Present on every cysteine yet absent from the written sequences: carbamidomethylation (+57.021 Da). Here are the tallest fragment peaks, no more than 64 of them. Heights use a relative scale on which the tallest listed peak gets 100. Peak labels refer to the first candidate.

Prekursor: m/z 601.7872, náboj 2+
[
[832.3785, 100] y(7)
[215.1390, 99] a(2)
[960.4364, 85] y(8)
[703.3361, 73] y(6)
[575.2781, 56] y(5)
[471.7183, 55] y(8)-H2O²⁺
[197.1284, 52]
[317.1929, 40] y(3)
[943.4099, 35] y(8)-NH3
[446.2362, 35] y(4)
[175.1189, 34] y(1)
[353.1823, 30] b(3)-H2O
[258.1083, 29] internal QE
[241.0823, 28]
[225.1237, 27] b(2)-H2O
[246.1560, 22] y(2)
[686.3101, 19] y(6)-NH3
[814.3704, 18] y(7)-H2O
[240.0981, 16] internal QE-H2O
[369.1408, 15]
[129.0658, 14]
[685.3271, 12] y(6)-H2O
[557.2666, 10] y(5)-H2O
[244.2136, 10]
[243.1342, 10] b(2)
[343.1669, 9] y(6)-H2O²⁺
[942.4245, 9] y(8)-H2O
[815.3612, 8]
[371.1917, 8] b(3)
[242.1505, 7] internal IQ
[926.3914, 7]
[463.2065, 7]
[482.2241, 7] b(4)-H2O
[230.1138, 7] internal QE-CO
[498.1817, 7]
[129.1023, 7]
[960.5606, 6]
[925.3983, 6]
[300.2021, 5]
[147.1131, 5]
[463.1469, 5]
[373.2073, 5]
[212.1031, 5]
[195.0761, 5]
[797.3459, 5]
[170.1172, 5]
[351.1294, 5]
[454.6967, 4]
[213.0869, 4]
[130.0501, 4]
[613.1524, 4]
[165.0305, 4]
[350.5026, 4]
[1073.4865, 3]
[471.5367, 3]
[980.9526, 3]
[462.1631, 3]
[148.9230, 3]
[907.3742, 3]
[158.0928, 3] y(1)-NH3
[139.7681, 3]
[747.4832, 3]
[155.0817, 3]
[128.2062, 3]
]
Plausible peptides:
1. EIQEQEEAAR - secure, 99%
Mods: none | Mass error: +2.0 ppm | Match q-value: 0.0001 | Protein match: C2 NT-type domain-containing protein (EHI_169670, C4M8U8) | Neutral mass: 1201.560 Da

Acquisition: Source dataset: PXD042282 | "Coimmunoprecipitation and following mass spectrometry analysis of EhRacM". Organism: Entamoeba histolytica HM-1:IMSS. Recorded for this sample: strain: HM-1:IMSS; material: trophozoites; genotype: empty vector (pEhEx-HA mock); treatment: DSP crosslinking; medium: BIS medium; extract: anti-HA co-immunoprecipitation eluate. Digest: trypsin. Acquisition instrument: Orbitrap Fusion Lumos.